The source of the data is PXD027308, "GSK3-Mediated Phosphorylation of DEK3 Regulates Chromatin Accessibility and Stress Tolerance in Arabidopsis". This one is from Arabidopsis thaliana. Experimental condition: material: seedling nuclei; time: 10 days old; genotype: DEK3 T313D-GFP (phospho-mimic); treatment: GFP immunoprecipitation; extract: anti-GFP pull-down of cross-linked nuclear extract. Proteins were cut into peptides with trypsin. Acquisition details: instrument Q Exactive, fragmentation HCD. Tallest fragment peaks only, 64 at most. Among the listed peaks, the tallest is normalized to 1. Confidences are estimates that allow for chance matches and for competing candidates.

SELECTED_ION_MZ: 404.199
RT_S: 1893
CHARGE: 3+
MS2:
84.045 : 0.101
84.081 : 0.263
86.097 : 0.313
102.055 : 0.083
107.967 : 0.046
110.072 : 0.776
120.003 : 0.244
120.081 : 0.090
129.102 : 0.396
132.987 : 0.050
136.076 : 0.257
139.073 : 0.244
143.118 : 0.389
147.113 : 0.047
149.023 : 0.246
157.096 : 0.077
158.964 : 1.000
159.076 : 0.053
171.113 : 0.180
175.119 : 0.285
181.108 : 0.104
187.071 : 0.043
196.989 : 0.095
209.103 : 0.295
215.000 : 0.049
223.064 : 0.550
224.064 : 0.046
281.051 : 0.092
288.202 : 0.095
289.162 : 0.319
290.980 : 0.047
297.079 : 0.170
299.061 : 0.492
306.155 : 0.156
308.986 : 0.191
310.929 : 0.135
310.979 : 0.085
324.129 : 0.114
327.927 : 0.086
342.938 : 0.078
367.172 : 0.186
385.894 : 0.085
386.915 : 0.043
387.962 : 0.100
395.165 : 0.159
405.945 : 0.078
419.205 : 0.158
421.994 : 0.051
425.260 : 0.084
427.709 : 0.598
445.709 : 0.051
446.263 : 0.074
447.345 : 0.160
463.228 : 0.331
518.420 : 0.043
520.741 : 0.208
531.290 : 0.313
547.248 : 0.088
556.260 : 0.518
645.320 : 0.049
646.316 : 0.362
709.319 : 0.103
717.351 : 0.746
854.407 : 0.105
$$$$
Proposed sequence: VADAHADLENR (99%)
Mods: none | Elemental formula: C49H79N17O19 | Monoisotopic mass: 1209.5738 Da | Bonds covered: 9 of 10
Annotated peaks:
110.072  immonium H
717.351  y(6)
427.709  y(7)++
556.260  y(10)++
143.118  a(2)
646.316  y(5)
463.228  y(8)++
289.162  y(2)
531.290  y(4)
86.097  immonium L/I
209.103  int(AH)
175.119  y(1)
520.741  y(9)++
171.113  b(2)
395.165  int(ADAH)
324.129  int(DAH)
854.407  y(7)
181.108  int(AH-CO)
84.045  immonium E-H2O
102.055  immonium E
159.076  int(AD-CO)
187.071  int(AD)